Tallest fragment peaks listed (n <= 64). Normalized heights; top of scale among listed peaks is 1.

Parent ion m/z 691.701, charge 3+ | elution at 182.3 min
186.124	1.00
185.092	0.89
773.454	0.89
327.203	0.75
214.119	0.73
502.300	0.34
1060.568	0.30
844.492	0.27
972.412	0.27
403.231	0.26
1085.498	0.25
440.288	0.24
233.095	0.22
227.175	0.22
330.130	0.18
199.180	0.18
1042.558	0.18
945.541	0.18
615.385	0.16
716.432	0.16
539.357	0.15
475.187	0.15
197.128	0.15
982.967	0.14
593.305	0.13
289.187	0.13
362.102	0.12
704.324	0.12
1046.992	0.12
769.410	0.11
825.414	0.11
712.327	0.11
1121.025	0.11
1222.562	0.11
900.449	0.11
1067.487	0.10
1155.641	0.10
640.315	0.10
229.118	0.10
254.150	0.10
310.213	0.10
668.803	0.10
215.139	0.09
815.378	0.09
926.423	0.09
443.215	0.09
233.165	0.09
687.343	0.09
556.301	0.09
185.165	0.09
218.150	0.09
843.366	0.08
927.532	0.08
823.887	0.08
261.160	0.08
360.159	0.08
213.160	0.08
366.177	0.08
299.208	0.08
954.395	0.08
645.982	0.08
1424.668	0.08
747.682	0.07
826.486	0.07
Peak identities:
| m/z | ion |
|---|---|
| 185.165 | internal VL-CO |
| 186.124 | a2 |
| 197.128 | internal TI-H2O |
| 199.180 | internal LL-CO |
| 213.160 | internal VL |
| 214.119 | b2 |
| 215.139 | internal TI |
| 218.150 | y2 |
| 227.175 | internal LL |
| 229.118 | internal ID |
| 289.187 | y3 |
| 299.208 | a3 |
| 327.203 | b3 |
| 330.130 | internal VDD |
| 360.159 | internal DMI |
| 362.102 | internal DDM |
| 403.231 | y4 |
| 440.288 | b4 |
| 443.215 | internal LVDD |
| 475.187 | internal DDMI |
| 502.300 | y5 |
| 539.357 | b5 |
| 615.385 | y6 |
| 716.432 | y7 |
| 769.410 | b7 |
| 773.454 | y8 |
| 826.486 | y9-H2O |
| 844.492 | y9 |
| 900.449 | b8 |
| 927.532 | y10-H2O |
| 945.541 | y10 |
| 1042.558 | y11-H2O |
| 1060.568 | y11 |
| 1155.641 | y12-H2O |
Top hit: NVLLVDDMIDTAGTIVNAAK (prob. 0.99)
Mods: none; Formula: C89H153N23O31S; Monoisotopic mass: 2072.0824 Da; Intensity explained: 65%; Neutral mass: 2072.081 Da; Order not shown by the fragments: N1-V2, A19-K20

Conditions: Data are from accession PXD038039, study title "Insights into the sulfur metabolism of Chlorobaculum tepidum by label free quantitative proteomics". The sample was taken from Chlorobaculum tepidum TLS. The enzyme used for digestion was trypsin. The fragments were produced by HCD.